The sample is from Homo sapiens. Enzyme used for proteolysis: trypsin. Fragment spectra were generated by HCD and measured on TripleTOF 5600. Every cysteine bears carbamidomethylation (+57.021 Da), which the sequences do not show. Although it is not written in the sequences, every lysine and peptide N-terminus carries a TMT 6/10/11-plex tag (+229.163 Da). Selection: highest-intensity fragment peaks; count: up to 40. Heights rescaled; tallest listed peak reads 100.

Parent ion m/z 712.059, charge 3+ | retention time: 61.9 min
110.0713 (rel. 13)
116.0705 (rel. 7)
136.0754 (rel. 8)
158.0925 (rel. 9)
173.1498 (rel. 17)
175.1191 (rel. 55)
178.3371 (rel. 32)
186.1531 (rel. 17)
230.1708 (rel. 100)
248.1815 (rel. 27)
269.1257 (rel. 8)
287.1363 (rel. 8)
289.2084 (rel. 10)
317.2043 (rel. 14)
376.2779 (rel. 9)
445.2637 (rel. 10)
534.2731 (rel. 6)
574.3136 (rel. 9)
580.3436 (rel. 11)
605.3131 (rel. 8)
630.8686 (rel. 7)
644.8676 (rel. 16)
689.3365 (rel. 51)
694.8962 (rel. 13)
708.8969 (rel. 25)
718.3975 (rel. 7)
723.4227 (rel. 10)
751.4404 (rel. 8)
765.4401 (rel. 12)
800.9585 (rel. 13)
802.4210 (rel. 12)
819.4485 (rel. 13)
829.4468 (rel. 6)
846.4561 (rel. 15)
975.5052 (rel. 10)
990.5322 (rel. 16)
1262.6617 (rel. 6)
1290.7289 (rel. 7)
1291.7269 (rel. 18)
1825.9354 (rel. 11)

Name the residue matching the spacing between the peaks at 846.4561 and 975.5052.
The gap comes to 129.0491. The residue that fits is glutamate (E), residue mass 129.0426.

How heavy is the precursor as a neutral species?
2133.155 Da. Working: subtract the proton mass 1.00728 from the m/z, then multiply by 3.

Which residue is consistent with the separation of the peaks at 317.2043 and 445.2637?
The residue matching the gap of 128.0594 is glutamine (Q), residue mass 128.0586.

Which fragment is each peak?
158.09 is y1-NH3 | 175.12 is y1 | 230.17 is tag ion | 287.14 is y2-NH3 | 289.21 is a1 | 317.20 is b1 | 445.26 is b2 | 534.27 is y4 | 574.31 is b3 | 580.34 is b6 2+ | 605.31 is y5 | 644.87 is b7 2+ | 689.34 is b4 | 708.90 is b8 2+ | 718.40 is y6 | 723.42 is y10 2+ | 765.44 is b9 2+ | 800.96 is b10 2+ | 802.42 is b5 | 846.46 is y7 | 975.51 is y8

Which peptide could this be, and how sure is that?
  SQEDLKEQLAMVER (confident, 99%)

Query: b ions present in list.
b1, b2, b3, b4, b5, b6, b7, b8, b9 and b10.

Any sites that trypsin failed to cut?
The number of missed sites is 1: after K6.

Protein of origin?
Myosin-2 (MYH2, Q9UKX2), residues 1669 to 1682; it is shared, with other genes numbering 1.

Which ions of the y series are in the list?
y1, y4, y5, y6, y7, y8 and y10.